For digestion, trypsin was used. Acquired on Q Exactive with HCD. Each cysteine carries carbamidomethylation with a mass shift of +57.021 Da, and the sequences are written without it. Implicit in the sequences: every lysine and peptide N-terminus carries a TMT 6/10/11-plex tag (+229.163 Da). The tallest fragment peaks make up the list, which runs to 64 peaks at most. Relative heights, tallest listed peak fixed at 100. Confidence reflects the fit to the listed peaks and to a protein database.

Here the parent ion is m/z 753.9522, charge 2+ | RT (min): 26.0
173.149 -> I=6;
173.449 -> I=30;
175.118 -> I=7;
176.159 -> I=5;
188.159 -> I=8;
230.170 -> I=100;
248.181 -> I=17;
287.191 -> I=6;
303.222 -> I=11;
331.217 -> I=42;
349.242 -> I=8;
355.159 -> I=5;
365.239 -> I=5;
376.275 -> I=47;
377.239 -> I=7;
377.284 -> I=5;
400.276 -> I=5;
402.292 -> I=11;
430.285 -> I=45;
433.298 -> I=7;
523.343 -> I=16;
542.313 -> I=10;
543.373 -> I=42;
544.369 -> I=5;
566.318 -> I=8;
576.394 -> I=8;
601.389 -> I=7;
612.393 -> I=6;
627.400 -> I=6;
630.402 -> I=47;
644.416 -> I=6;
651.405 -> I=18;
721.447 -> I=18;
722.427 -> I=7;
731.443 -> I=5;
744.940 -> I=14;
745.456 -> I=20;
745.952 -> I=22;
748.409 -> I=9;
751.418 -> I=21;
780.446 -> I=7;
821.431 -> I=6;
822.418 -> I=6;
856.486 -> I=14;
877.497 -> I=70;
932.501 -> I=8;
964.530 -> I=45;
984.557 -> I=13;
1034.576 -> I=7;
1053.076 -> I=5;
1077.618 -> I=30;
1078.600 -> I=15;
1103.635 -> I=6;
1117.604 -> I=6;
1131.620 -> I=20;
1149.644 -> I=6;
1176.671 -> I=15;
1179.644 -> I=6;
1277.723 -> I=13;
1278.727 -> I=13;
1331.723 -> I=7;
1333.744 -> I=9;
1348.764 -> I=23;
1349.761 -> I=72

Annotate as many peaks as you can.
376.28 (y1) | 523.34 (y2) | 651.41 (y3) | 780.45 (y4) | 877.50 (y5) | 964.53 (y6) | 1077.62 (y7) | 1176.67 (y8) | 331.22 (b1) | 430.29 (b2) | 543.37 (b3) | 630.40 (b4) | 856.49 (b6) | 984.56 (b7) | 1131.62 (b8) | 612.39 (b4-H2O) | 303.22 (a1) | 402.29 (a2) | 1103.64 (a8) | 744.94 (parent-H2O++) | 355.16 (int(PEQ)) | 230.17 (cleaved tag)

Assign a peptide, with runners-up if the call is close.
#1 TVLSPEQFK (prob. 99%)